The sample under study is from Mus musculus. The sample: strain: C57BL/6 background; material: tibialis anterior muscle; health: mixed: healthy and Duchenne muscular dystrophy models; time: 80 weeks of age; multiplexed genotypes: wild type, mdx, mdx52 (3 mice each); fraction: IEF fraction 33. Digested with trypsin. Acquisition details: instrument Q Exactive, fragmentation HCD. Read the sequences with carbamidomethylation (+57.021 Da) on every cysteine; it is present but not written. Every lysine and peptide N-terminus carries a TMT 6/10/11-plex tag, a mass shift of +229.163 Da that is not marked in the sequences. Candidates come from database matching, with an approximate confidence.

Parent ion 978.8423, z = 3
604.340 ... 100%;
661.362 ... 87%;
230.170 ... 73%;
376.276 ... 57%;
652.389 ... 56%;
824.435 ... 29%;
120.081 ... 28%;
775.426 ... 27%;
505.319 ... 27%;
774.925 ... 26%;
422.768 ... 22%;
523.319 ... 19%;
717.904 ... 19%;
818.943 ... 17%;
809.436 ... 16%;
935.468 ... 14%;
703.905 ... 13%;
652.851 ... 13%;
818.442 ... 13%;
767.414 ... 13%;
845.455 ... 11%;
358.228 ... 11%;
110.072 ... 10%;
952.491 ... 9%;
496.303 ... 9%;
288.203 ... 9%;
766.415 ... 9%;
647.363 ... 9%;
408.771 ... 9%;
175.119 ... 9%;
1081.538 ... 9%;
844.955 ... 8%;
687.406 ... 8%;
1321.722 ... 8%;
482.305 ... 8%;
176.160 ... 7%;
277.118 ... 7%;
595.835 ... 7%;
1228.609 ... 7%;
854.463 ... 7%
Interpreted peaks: 376.276 y1 +K; 505.319 y2 +E; 652.389 y3 +F; 767.414 y4 +D; 824.435 y5 +G; 952.491 y6 +Q; 1081.538 y7 +E; 1228.609 y8 +F; 358.228 b1 +Q; 422.768 b3^2 +KE; 496.303 b4^2 +F; 604.340 b6^2 +TD; 1321.722 b7 +N; 661.362 b7^2; 717.904 b8^2 +I; 774.925 b9^2 +N; 818.442 b10^2 +S; 935.468 y6-17; 652.851 b7-17^2; 766.415 b9-17^2; 809.436 b10-18^2; 844.955 b11-18^2; 845.455 b11-17^2; 277.118 EF internal; 120.081 Imm-F; 230.170 tag ion; 775.426 b9^2+i; 818.943 b10^2+i
Best match: QKEFTDNINSAFEQGDFEK
P(correct): 99%
Intensity explained: 86%; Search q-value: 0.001; Precursor neutral mass: 2933.505 Da